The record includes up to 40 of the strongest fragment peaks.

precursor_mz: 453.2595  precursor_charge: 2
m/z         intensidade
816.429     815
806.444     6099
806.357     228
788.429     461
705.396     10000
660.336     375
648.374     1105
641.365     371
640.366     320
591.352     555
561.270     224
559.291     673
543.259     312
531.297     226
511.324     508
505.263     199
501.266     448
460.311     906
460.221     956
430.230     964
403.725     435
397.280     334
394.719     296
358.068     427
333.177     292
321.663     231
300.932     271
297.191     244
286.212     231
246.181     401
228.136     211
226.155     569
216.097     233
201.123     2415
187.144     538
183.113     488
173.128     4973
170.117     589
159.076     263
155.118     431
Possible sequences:
1) VTGGMK[hydroxyisobutyryl]VK, strong
Elemental formula: C39H72N10O12S
Share of listed intensity explained: 76%
Cleavages seen: 6 of 7
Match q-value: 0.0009
Observed mass: 904.504 Da
Residues the ladder does not order: V7-K8
Interpreted peaks: int(TG) at 159.076, a2 at 173.128, b2-H2O at 183.113, b2 at 201.123, int(TGG) at 216.097, y2 at 246.181, y7-H2O++ at 394.719, y7++ at 403.725, int(GGMK[hydroxyisobutyryl]) at 460.221, y3 at 460.311, y4 at 591.352, y5 at 648.374, b6 at 660.336, y6 at 705.396, y7-H2O at 788.429, y7 at 806.444

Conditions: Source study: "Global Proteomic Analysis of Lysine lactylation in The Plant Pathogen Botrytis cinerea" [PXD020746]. Conditions of this sample: organism: Botrytis cinerea; strain: B05.10; material: mycelium; genotype: wild type; medium: YEPD; extract: anti-lactyllysine enriched tryptic peptides. Digestion: trypsin. For these measurements the instrument was Q Exactive HF and fragmentation was done by HCD.